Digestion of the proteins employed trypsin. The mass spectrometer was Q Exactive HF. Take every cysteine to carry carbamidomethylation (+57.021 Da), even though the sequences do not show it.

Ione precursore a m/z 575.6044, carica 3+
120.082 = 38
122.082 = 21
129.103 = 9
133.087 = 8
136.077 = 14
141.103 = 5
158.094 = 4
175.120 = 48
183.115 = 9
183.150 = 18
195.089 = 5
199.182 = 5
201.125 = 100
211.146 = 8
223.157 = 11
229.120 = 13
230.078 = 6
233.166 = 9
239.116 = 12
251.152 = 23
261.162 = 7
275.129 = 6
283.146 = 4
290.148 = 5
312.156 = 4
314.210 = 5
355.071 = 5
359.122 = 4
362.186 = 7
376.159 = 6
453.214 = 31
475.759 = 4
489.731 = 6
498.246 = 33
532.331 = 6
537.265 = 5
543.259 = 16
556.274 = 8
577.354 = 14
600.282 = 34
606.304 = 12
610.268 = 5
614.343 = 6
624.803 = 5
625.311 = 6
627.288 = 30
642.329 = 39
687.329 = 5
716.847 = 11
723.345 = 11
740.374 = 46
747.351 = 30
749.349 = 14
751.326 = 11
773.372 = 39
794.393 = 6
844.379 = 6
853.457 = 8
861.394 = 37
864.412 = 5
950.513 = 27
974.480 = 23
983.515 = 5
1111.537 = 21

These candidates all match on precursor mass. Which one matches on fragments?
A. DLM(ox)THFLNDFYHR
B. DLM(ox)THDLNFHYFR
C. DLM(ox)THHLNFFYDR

C; DLM(ox)THHLNFFYDR.

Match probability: 0.99
Matched peaks:
immonium F	120.082
immonium Y	136.077
y(1)-NH3	158.094
y(1)	175.120
a(2)	201.125
b(2)	229.120
TH internal	239.116
HH internal	275.129
y(2)	290.148
b(3)-CH4SO	312.156
b(3)	376.159
y(3)	453.214
b(8) 2+	489.731
y(12) 3+	537.265
y(8) 2+	556.274
y(4)	600.282
y(9) 2+	624.803
b(6)-CH4SO	687.329
y(5)	747.351
b(6)	751.326
y(6)	861.394
b(7)	864.412
y(7)	974.480
y(8)	1111.537
Looks chimeric with: HLEYVMPIIEGHER, charge 3, m/z 574.96; its peaks: b(2) 251.152, y(4) 498.246, b(4) 543.259, y(5) 627.288, b(5) 642.329, y(6) 740.374, b(6) 773.372, y(7) 853.457, y(8) 950.513, b(8) 983.515